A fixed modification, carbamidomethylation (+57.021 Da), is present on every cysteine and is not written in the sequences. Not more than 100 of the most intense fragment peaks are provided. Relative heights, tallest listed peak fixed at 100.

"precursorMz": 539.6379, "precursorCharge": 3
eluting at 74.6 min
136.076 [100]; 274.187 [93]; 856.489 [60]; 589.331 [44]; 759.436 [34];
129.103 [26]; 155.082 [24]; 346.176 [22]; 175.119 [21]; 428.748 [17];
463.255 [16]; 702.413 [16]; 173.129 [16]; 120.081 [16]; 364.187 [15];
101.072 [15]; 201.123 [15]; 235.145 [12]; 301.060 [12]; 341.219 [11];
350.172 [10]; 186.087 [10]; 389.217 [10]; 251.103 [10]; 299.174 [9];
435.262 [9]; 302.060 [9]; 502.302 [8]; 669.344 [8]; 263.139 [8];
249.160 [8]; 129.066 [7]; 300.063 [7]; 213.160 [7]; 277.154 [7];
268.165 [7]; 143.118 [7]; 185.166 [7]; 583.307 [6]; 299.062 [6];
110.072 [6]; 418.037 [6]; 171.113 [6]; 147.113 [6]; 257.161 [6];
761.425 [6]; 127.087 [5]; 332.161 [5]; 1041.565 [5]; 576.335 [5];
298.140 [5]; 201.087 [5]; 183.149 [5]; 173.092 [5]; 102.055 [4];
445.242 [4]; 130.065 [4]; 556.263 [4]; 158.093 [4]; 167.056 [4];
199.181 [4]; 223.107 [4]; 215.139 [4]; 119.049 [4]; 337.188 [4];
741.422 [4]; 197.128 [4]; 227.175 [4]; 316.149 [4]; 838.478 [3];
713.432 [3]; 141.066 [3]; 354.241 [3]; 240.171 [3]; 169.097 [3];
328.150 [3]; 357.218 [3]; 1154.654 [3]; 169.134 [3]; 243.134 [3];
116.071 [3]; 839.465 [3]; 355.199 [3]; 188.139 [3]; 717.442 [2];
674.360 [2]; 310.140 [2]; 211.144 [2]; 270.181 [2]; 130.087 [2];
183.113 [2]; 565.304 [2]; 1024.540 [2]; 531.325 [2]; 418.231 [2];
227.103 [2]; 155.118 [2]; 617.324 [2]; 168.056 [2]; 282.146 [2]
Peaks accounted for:
- y1, 175.12
- y2, 274.19
- y3, 389.22
- y4, 502.30
- y5, 589.33
- y6, 702.41
- y7, 759.44
- y8, 856.49
- y8(2+), 428.75
- y10, 1041.57
- y11, 1154.65
- b2, 201.12
- b3, 364.19
- b4, 463.26
- b5, 576.34
- b7, 761.43
- y1-17, 158.09
- y2-17, 257.16
- y7-18, 741.42
- y8-18, 838.48
- y8-17, 839.47
- y10-17, 1024.54
- b2-18, 183.11
- b3-18, 346.18
- b4-18, 445.24
- a2, 173.13
- a4, 435.26
- internal-PG-28, 127.09
- internal-LG-28, 143.12
- internal-PG, 155.08
- internal-LG, 171.11
- internal-VL-28, 185.17
- internal-GQ, 186.09
- internal-VL, 213.16
- internal-SY-28, 223.11
- internal-YV-28, 235.15
- internal-SY, 251.10
- internal-YV, 263.14
- internal-PGL, 268.17
- internal-VLG, 270.18
- internal-SLD-18, 298.14
- internal-LGQ, 299.17
- internal-SLD, 316.15
- internal-SYV-18, 332.16
- internal-SYV, 350.17
- internal-PGLS, 355.20
- internal-PGLSLD, 583.31
- imm Q, 101.07
- imm Y, 136.08
Proposed peptide: LSYVLGQPGLSLDVR [confident, 99%]
Modifications: none; Chemical formula: C73H121N19O22; Theoretical neutral mass: 1615.8934 Da; Neutral mass: 1615.892 Da

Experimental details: The sample comes from Homo sapiens. The sample: material: liver tissue; method: LC-MS/MS, Q Exactive HF. The digestion used trypsin. Fragmentation used: HCD.